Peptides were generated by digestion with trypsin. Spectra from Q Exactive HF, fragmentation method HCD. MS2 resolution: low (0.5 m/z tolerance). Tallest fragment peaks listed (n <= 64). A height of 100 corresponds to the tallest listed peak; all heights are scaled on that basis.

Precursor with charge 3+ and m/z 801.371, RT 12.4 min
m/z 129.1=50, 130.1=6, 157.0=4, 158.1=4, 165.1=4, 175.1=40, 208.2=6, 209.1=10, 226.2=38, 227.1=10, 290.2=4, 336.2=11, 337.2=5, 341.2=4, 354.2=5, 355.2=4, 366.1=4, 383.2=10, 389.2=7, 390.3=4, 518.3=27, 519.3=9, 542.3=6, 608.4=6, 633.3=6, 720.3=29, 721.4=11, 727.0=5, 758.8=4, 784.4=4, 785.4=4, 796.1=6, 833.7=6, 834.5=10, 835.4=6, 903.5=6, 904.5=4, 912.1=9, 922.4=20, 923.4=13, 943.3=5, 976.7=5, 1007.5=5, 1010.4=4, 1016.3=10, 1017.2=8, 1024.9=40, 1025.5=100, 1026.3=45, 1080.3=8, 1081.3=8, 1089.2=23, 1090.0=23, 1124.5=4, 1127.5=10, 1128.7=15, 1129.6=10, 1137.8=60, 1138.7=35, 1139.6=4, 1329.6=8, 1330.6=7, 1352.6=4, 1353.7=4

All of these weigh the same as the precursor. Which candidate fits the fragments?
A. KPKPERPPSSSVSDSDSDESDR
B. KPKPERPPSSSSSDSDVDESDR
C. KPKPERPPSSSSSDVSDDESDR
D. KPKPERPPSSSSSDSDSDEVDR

Selected: D, KPKPERPPSSSSSDSDSDEVDR. Matching b and y ions: 13 for A, 18 for B, 15 for C and 22 for D.

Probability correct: 99%
Annotated peaks: 158.1 [y1-NH3] | 175.1 [y1] | 208.2 [b2-H2O] | 209.1 [b2-NH3] | 226.2 [b2] | 290.2 [y2] | 336.2 [b3-H2O] | 354.2 [b3] | 389.2 [y3] | 518.3 [y4] | 519.3 [y4 isotope] | 633.3 [y5] | 720.3 [y6] | 721.4 [y6 isotope] | 784.4 [b15++] | 785.4 [y15++] | 912.1 [y17++] | 922.4 [y8] | 923.4 [y8 isotope] | 976.7 [y18++] | 1007.5 [b19++] | 1024.9 [y19++] | 1089.2 [y20++] | 1124.5 [y10] | 1128.7 [y21-H2O++] | 1137.8 [y21++]